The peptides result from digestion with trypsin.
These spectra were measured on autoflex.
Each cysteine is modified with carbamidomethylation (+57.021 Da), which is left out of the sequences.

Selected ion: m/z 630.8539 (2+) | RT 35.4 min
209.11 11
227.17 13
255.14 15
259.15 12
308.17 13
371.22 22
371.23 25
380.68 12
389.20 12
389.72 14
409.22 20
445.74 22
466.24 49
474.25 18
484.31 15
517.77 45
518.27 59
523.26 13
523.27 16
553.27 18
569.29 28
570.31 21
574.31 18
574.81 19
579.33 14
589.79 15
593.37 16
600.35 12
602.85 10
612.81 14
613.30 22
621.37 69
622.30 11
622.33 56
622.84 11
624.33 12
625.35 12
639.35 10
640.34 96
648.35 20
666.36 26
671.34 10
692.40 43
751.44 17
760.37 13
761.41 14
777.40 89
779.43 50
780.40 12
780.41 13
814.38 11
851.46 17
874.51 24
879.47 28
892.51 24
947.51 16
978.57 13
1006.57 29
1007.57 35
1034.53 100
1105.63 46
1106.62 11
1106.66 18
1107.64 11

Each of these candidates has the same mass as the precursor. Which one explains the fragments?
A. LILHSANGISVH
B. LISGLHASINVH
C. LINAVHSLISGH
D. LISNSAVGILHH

Select B (LISGLHASINVH). In terms of matched b and y ions, the counts are 7 for A, 20 for B, 5 for C and 7 for D.

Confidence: 0.99
Matched peaks:
1034.53 → y10+
640.34 → y6+
777.40 → y7+
621.37 → b6+
622.33 → precursor-NH3++
779.43 → b8+
1105.63 → b11+
517.77 → y10++
692.40 → b7+
1007.57 → b10+ isotope
1006.57 → b10+
569.29 → y5+
371.23 → b4+
892.51 → b9+
874.51 → b9-H2O+
445.74 → y8++
574.81 → y11++ isotope
474.25 → y9++
574.31 → y11++
751.44 → a8+
947.51 → y9+
484.31 → b5+
255.14 → y2+
761.41 → b8-H2O+
978.57 → a10+
760.37 → y7-NH3+
308.17 → int(GLH)
227.17 → b2+
380.68 → y7-NH3++
389.20 → y7++